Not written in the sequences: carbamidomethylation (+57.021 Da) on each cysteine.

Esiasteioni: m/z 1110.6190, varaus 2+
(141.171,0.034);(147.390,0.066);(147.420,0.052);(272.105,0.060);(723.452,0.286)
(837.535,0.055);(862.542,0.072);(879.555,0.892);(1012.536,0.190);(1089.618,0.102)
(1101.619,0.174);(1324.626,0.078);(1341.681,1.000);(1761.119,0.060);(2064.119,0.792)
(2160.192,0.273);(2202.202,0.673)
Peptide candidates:
#1 IIMATNRPDTLDPALLRPGR | 60%
#2 something else | 40%
Fragment ions:
mz,ion
879.555,y8
1012.536,b9
1341.681,b12
862.542,y8-NH3
1101.619,precursor-H2O++

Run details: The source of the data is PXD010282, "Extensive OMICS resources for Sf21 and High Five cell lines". Species listed for the study: Spodoptera frugiperda and Trichoplusia ni. Experimental condition: strain: High Five; material: cells; extract: tryptic peptides, high pH reversed-phase prefractionated; method: MaxQuant Andromeda peak list, HCD FTMS. Protein digestion was performed with trypsin. The software merged each recognised isotope cluster into one peak at charge 1.